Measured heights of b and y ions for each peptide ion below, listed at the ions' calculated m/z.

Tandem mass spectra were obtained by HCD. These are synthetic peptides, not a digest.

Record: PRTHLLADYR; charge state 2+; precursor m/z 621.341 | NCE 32
[
m/z 175.12: 10.0 [y1+]
m/z 254.16: 5.0 [b2+]
m/z 303.18: 2.0 [b5++]
m/z 338.18: 100.0 [y2+]
m/z 452.75: 4.0 [b8++]
m/z 494.76: 1.0 [y8++]
m/z 524.25: 2.0 [y4+]
m/z 637.33: 2.0 [y5+]
m/z 718.44: 1.0 [b6+]
m/z 750.41: 1.0 [y6+]
m/z 887.47: 7.0 [y7+]
m/z 904.50: 74.0 [b8+]
m/z 988.52: 6.0 [y8+]
m/z 1067.56: 2.0 [b9+]
]

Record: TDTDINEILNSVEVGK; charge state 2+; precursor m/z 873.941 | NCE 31
[
m/z 147.11: 9.0 [y1+]
m/z 204.13: 62.0 [y2+]
m/z 217.08: 100.0 [b2+]
m/z 303.20: 45.0 [y3+]
m/z 318.13: 19.0 [b3+]
m/z 432.25: 44.0 [y4+]
m/z 433.16: 95.0 [b4+]
m/z 531.31: 16.0 [y5+]
m/z 546.24: 22.0 [b5+]
m/z 618.35: 30.0 [y6+]
m/z 660.28: 4.0 [b6+]
m/z 732.39: 54.0 [y7+]
m/z 789.33: 22.0 [b7+]
m/z 845.47: 86.0 [y8+]
m/z 902.41: 7.0 [b8+]
m/z 958.56: 47.0 [y9+]
m/z 1015.49: 2.0 [b9+]
m/z 1087.60: 26.0 [y10+]
m/z 1129.54: 2.0 [b10+]
m/z 1201.64: 79.0 [y11+]
m/z 1314.73: 12.0 [y12+]
m/z 1429.75: 7.0 [y13+]
]

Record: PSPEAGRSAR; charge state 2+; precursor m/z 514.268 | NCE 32
[
m/z 175.12: 28.0 [y1+]
m/z 185.09: 23.0 [b2+]
m/z 246.16: 2.0 [y2+]
m/z 309.18: 19.0 [y6++]
m/z 333.19: 3.0 [y3+]
m/z 422.23: 100.0 [y8++]
m/z 465.74: 41.0 [y9++]
m/z 617.35: 6.0 [y6+]
m/z 782.38: 3.0 [b8+]
m/z 843.44: 19.0 [y8+]
m/z 853.42: 8.0 [b9+]
m/z 930.48: 9.0 [y9+]
]

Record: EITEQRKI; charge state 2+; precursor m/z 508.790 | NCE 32
[
m/z 132.10: 2.0 [y1+]
m/z 243.13: 11.0 [b2+]
m/z 260.20: 2.0 [y2+]
m/z 272.68: 2.0 [y4++]
m/z 337.20: 3.0 [y5++]
m/z 344.18: 2.0 [b3+]
m/z 387.73: 32.0 [y6++]
m/z 416.30: 7.0 [y3+]
m/z 443.24: 16.0 [b7++]
m/z 444.27: 10.0 [y7++]
m/z 544.36: 28.0 [y4+]
m/z 673.40: 27.0 [y5+]
m/z 774.45: 100.0 [y6+]
m/z 885.48: 3.0 [b7+]
m/z 887.53: 2.0 [y7+]
]

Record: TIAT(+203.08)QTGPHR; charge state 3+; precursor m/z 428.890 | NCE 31
[
m/z 175.12: 30.0 [y1+]
m/z 215.14: 100.0 [b2+]
m/z 286.18: 23.0 [b3+]
m/z 312.18: 3.0 [y2+]
m/z 348.18: 7.0 [y6++]
m/z 409.23: 20.0 [y3+]
m/z 466.25: 52.0 [y4+]
m/z 567.30: 79.0 [y5+]
m/z 695.36: 53.0 [y6+]
]

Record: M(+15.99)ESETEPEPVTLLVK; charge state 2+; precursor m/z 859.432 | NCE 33
[
m/z 147.11: 7.0 [y1+]
m/z 246.18: 9.0 [y2+]
m/z 277.09: 69.0 [b2+]
m/z 359.27: 10.0 [y3+]
m/z 364.12: 24.0 [b3+]
m/z 385.26: 1.0 [y7++]
m/z 472.35: 9.0 [y4+]
m/z 493.16: 13.0 [b4+]
m/z 498.31: 5.0 [y9++]
m/z 573.40: 17.0 [y5+]
m/z 594.21: 7.0 [b5+]
m/z 723.25: 6.0 [b6+]
m/z 769.52: 34.0 [y7+]
m/z 898.56: 3.0 [y8+]
m/z 949.35: 3.0 [b8+]
m/z 995.61: 100.0 [y9+]
m/z 1124.66: 15.0 [y10+]
m/z 1225.70: 21.0 [y11+]
m/z 1354.75: 8.0 [y12+]
m/z 1441.78: 14.0 [y13+]
]

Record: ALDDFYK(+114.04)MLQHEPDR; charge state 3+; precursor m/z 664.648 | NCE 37
[
m/z 175.12: 56.0 [y1+]
m/z 185.13: 48.0 [b2+]
m/z 300.16: 12.0 [b3+]
m/z 327.15: 6.0 [y5++]
m/z 387.20: 100.0 [y3+]
m/z 415.18: 8.0 [b4+]
m/z 516.24: 41.0 [y4+]
m/z 634.31: 20.0 [y9++]
m/z 653.30: 70.0 [y5+]
m/z 715.85: 21.0 [y10++]
m/z 781.36: 47.0 [y6+]
m/z 789.38: 11.0 [y11++]
m/z 846.89: 10.0 [y12++]
m/z 894.44: 65.0 [y7+]
m/z 904.41: 16.0 [y13++]
m/z 1025.48: 85.0 [y8+]
m/z 1267.62: 24.0 [y9+]
m/z 1430.68: 6.0 [y10+]
]

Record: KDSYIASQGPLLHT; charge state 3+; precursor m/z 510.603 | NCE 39
[
m/z 120.07: 13.0 [y1+]
m/z 129.07: 4.0 [y2++]
m/z 244.13: 43.0 [b2+]
m/z 257.12: 100.0 [y2+]
m/z 290.68: 17.0 [y5++]
m/z 331.16: 12.0 [b3+]
m/z 370.21: 29.0 [y3+]
m/z 483.29: 13.0 [y4+]
m/z 494.22: 50.0 [b4+]
m/z 580.35: 21.0 [y5+]
m/z 607.31: 49.0 [b5+]
m/z 637.37: 33.0 [y6+]
m/z 678.35: 24.0 [b6+]
m/z 765.38: 8.0 [b7+]
m/z 852.46: 6.0 [y8+]
]